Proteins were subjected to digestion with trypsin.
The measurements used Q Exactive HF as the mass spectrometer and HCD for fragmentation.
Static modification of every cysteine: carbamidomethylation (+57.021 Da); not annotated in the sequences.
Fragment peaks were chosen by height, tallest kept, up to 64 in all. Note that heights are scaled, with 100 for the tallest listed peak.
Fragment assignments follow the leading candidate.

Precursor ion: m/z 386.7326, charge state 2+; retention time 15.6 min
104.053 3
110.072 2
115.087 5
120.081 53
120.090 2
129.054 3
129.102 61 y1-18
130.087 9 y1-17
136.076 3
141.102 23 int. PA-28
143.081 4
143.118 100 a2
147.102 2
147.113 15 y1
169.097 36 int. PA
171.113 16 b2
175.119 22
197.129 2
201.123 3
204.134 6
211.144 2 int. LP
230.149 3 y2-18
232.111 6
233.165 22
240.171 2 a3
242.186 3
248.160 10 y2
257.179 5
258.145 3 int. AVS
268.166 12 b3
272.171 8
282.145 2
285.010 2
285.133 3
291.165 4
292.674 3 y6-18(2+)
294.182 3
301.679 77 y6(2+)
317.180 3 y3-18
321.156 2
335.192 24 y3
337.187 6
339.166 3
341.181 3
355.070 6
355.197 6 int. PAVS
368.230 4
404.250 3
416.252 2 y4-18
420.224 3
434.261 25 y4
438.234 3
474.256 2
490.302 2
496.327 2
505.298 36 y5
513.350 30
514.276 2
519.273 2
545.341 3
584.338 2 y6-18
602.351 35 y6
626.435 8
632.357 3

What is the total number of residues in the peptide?
The peptide is 8 residues long.

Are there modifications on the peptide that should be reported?
No, none to report.

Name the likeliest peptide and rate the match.
1. GLPAVSTK (confidence 0.99)

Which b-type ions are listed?
b2 and b3.

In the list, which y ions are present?
y1, y2, y3, y4, y5 and y6.

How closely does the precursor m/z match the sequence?
The error is +2.1 ppm relative to the theoretical m/z of 386.7318.